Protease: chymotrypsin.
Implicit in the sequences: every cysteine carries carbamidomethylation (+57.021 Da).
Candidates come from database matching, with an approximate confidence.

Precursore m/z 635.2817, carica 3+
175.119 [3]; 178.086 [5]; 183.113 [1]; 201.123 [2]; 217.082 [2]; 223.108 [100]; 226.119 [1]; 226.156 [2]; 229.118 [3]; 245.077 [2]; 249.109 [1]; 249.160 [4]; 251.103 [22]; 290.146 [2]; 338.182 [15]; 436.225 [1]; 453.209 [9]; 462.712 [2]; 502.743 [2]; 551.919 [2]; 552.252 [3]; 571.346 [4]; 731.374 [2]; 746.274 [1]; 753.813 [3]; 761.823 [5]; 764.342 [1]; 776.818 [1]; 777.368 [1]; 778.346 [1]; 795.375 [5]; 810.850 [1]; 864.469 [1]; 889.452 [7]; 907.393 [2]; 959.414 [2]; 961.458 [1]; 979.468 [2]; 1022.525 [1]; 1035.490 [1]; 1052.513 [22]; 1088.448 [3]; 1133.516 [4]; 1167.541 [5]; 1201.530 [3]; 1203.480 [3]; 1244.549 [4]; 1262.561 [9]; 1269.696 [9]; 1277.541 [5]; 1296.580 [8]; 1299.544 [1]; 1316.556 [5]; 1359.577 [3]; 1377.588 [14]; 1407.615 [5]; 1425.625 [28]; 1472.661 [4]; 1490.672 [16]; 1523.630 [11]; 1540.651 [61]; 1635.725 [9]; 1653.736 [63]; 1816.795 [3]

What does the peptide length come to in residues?
Residues: 15.

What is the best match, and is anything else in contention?
1. SYLDEEDKERGEDRY [99%]

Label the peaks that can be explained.
223.11: a2, 1653.74: y13, 1540.65: y12, 1425.63: y11, 251.10: b2, 1052.51: y8, 338.18: y2, 1523.63: y12-NH3, 1635.73: y13-H2O, 453.21: y3, 1296.58: y10, 1167.54: y9, 1407.62: y11-H2O, 761.82: y12-H2O++, 795.38: y6, 229.12: internal LD, 1816.80: y14, 201.12: internal LD-CO, 217.08: internal DE-CO, 245.08: internal DE, 462.71: y7++, 907.39: y7-NH3, 551.92: y13+++, 778.35: y6-NH3, 1035.49: y8-NH3, 777.37: y6-H2O